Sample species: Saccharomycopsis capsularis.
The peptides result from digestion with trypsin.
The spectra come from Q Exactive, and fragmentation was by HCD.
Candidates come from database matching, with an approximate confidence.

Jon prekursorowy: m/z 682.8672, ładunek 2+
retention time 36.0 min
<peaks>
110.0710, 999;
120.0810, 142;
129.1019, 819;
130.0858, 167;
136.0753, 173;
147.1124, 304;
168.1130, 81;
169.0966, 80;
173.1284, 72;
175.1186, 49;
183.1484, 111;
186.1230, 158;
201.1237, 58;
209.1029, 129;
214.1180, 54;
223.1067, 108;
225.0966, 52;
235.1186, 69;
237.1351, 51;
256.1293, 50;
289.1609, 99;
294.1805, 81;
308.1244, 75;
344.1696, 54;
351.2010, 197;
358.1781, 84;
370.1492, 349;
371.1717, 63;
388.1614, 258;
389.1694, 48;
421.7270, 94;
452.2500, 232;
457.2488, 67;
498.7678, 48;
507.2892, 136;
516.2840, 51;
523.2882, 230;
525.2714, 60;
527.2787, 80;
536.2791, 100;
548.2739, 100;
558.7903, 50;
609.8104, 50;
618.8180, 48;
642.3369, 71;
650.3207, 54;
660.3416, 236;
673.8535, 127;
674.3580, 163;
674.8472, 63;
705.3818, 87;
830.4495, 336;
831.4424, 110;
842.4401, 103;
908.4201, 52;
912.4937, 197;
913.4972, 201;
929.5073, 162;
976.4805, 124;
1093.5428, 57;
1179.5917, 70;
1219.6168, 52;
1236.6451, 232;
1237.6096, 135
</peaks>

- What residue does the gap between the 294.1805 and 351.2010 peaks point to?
  That is a gap of 57.0205, so it matches glycine (G) (residue mass 57.0215).

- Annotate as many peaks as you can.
  - 147.11: y1 +K
- 294.18: y2 +F
- 351.20: y3 +G
- 452.25: y4 +T
- 523.29: y5 +A
- 660.34: y6 +H
- 830.45: y8 +GI
- 929.51: y9 +V
- 1236.65: y12 +GSY
- 618.82: y12^2+
- 186.12: b2 +KG
- 705.38: b7
- 842.44: b8 +H
- 421.73: b8^2+
- 913.50: b9 +A
- 457.25: b9^2+
- 536.28: b11^2+ +TG
- 609.81: b12^2+ +F
- 129.10: y1-H2O
- 130.09: y1-NH3
- 642.34: y6-H2O
- 912.49: y9-NH3
- 1219.62: y12-NH3
- 168.11: b2-H2O
- 169.10: b2-NH3
- 256.13: b3-NH3
- 498.77: b10-H2O^2+
- 527.28: b11-H2O^2+
- 673.85: precursor-H2O^2+
- 674.36: precursor-NH3^2+
- 209.10: internal HA
- 308.12: internal GSY
- 110.07: immonium H
- 120.08: immonium F
- 136.08: immonium Y

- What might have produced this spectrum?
  KGSYVGIHATGFK
Confidence in the match: 99%

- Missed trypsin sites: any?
  Yes, 1; the enzyme did not cut after K1.